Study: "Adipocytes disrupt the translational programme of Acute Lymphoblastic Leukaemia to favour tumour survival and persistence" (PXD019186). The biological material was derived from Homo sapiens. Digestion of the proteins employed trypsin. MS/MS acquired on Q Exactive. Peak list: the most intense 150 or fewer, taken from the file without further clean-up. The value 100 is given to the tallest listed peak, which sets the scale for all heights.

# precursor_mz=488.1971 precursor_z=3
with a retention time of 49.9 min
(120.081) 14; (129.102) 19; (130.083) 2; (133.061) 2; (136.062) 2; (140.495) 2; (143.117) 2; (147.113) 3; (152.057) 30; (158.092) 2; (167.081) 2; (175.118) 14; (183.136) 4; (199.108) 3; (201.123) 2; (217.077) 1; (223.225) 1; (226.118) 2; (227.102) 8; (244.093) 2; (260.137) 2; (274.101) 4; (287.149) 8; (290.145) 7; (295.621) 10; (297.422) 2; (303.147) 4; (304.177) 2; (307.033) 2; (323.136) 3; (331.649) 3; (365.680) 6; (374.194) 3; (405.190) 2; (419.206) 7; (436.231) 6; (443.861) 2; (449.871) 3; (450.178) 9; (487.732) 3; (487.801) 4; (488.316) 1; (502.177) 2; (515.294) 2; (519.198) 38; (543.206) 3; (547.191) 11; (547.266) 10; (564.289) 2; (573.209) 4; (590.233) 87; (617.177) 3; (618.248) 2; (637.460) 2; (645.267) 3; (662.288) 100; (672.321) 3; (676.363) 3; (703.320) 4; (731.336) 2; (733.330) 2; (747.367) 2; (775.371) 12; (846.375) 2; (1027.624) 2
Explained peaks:
120.081	imm. F
158.092	y1-17
175.118	y1
217.077	y3-17(2+)
244.093	int DQ
287.149	b2-17
290.145	y2
295.621	y5-98(2+)
304.177	b2
323.136	b5-17(2+)
331.649	b5(2+)
419.206	b3
450.178	y3
519.198	y4-98
547.266	b4
590.233	y5-98
617.177	y4
645.267	b5-17
662.288	b5
703.320	y6-98
775.371	b6
Assignment: FRDQDLAS[Phospho]C[Carbamidomethyl]DR
Est. probability: 99%
Formula: C55H88N19O24PS
Error: -0.9 ppm
Share of listed intensity explained: 67%
Cleavages seen: 9 of 10
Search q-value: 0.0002
Protein's organism: Homo sapiens
Order not shown by the fragments: F1-R2